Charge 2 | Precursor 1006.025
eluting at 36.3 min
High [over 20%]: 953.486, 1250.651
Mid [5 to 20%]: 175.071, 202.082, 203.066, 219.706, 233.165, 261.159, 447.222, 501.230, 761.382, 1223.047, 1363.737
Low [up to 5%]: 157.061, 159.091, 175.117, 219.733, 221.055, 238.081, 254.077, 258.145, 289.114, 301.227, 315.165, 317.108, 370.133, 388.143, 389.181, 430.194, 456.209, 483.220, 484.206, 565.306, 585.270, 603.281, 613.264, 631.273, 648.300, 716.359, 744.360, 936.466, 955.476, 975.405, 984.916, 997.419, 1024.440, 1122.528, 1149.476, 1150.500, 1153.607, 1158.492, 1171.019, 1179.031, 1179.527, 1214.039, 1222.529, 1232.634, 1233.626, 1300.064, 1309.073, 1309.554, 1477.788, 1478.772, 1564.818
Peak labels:
175.117	y1 +R
565.306	y5
953.486	y8 +PYQ
1153.607	y10 +SI
1250.651	y11 +P
1363.737	y12 +I
1477.788	y13 +N
1564.818	y14 +S
261.159	b2 +FL
447.222	b4 +AD
648.300	b6 +SN
761.382	b7 +I
936.466	y8-NH3
1232.634	y11-H2O
1233.626	y11-NH3
631.273	b6-NH3
744.360	b7-NH3
233.165	a2
175.071	DS-CO internal
202.082	SN internal
203.066	DS internal
315.165	SNI internal
317.108	DSN internal
388.143	ADSN internal
389.181	PYQ internal
430.194	DSNI internal
Putative IDs:
* FLADSNIPSIPYQGFSVR (0.90)
Modified residues: none
Monoisotopic mass: 2010.0211 Da
Matched intensity: 68%
Bonds covered: 9 of 17
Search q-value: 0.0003
Protein: Rhoptry neck protein 3 (PF3D7_1252100, Q8I4R5)
Taxon: Plasmodium falciparum
Precursor neutral mass: 2010.035 Da
Residues the ladder does not order: F1-L2, A3-D4, S9-I10, P11-Q13, G14-V17

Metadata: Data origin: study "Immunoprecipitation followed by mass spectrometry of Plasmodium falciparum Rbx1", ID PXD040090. organism=Plasmodium falciparum 3D7. Digestion enzyme: trypsin. Measured on Q Exactive HF (HCD).